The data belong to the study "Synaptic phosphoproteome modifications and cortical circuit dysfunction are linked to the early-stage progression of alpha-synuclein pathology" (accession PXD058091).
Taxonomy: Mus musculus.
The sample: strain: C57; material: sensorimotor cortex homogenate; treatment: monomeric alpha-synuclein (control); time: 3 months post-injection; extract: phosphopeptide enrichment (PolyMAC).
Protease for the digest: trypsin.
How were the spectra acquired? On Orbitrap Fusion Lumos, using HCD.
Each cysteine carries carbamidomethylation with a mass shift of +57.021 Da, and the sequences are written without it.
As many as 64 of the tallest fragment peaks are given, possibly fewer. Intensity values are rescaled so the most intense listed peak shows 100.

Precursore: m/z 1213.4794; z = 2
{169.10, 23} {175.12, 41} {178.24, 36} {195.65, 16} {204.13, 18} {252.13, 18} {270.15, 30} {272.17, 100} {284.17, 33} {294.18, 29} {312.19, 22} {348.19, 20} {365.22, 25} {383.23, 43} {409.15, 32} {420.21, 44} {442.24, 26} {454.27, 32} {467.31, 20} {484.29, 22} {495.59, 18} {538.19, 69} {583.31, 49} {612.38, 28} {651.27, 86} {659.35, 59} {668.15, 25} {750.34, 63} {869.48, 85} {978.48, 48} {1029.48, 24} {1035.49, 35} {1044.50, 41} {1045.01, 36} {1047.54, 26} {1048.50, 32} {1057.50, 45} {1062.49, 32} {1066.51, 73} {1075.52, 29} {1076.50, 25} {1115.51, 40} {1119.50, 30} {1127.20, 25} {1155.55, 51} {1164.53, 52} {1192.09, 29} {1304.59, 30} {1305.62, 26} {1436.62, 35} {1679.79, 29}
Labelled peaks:
- 284.17: y2
- 484.29: y4
- 612.38: y5
- 169.10: b2
- 270.15: b3
- 383.23: b4
- 454.27: b5
- 583.31: b6
- 252.13: b3-18
- 365.22: b4-18
Assignment: APTLAELDS(+79.97)S(+79.97)DS(+79.97)EEEKSLHK (prob. 80%)
Measured neutral mass: 2424.944 Da